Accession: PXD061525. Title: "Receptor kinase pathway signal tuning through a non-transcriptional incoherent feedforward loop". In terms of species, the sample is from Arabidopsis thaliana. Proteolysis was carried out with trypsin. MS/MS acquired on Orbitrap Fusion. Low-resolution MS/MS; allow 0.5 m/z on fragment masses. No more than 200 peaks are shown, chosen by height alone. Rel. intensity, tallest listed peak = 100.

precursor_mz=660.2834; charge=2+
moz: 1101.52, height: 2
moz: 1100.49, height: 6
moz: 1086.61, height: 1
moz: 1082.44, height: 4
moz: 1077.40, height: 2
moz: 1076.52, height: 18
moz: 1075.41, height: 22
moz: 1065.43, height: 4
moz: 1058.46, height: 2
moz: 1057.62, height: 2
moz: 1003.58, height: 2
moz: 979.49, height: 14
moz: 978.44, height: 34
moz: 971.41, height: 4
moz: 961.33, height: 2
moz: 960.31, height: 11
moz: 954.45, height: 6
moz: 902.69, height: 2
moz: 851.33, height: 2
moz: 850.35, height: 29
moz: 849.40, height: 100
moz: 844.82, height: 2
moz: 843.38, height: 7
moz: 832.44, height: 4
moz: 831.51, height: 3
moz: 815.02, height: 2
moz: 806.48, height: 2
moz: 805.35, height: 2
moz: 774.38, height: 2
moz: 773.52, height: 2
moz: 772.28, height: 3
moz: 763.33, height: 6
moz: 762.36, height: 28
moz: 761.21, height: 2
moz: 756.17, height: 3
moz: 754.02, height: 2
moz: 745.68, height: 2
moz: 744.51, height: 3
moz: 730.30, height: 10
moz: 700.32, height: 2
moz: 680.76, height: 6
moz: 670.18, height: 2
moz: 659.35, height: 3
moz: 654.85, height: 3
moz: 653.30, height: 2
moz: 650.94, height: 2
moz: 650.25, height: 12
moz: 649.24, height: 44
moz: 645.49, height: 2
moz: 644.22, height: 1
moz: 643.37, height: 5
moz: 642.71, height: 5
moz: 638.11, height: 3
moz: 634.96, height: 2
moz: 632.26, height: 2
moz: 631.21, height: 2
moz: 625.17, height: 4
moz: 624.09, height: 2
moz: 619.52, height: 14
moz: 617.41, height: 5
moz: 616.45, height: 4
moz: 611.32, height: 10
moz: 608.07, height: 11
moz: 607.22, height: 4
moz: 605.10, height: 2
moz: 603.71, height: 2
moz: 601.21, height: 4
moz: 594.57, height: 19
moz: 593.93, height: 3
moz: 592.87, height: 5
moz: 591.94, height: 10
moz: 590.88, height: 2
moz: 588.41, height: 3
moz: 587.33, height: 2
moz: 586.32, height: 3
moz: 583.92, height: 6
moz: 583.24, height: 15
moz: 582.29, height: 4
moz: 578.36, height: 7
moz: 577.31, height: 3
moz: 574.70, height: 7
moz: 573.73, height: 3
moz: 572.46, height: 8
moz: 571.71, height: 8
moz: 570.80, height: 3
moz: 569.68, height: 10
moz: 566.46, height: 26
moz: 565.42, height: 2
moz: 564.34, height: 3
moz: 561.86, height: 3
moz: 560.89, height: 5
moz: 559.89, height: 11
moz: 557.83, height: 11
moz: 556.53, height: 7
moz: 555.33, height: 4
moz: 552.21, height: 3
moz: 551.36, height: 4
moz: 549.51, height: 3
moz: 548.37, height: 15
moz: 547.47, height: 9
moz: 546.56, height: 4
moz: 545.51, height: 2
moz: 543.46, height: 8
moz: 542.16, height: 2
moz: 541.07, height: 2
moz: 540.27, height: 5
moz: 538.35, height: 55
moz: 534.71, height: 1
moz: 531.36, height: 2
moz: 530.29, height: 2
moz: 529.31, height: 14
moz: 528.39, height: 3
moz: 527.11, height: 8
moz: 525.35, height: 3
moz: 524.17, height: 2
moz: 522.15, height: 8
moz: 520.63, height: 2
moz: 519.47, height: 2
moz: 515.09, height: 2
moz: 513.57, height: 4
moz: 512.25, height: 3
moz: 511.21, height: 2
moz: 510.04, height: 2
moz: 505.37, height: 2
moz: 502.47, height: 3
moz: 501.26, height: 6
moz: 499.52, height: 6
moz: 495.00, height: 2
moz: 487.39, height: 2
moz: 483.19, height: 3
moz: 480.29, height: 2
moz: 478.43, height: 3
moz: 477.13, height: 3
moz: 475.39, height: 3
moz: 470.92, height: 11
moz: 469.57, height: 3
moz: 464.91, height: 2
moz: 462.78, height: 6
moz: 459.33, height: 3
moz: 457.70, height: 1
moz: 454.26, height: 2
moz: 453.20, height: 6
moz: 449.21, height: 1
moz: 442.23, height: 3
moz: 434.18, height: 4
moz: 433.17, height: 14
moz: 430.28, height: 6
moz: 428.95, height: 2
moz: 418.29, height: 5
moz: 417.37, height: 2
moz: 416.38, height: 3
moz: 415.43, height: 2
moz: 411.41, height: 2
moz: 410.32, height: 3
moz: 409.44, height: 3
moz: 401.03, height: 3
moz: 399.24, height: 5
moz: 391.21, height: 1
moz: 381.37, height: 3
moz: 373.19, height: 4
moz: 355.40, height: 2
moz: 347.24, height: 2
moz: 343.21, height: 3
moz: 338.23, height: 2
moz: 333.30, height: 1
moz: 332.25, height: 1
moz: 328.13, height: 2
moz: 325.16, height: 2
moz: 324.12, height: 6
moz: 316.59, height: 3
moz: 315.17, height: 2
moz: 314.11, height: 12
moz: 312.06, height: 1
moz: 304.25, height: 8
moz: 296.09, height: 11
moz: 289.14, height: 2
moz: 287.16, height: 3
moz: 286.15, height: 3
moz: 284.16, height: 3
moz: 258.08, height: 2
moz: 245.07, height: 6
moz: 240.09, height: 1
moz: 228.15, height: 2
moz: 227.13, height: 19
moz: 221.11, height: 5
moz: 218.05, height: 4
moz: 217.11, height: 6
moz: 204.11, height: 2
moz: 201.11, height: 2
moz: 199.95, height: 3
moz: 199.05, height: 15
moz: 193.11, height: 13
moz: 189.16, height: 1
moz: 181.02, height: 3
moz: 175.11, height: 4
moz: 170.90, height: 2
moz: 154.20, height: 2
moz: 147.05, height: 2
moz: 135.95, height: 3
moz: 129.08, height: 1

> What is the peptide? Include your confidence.
EDPESITDEER
Assignment confidence: high
Runners-up: none

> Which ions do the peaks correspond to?
y1 175.11 | a2 217.11 | b2-H2O 227.13 | b2 245.07 | y2-H2O 286.15 | a3 314.11 | b3-H2O 324.12 | y3 433.17 | y3 iso1 434.18 | b4-H2O 453.20 | b4-H2O iso1 454.26 | y9-H2O^2 529.31 | y9^2 538.35 | y4 548.37 | y4 iso1 549.51 | y5 649.24 | y5 iso1 650.25 | b6-H2O 653.30 | y6 762.36 | y6 iso1 763.33 | b7 772.28 | y7 849.40 | y7 iso1 850.35 | y8 978.44 | y8 iso1 979.49 | y9 1075.41 | y9 iso1 1076.52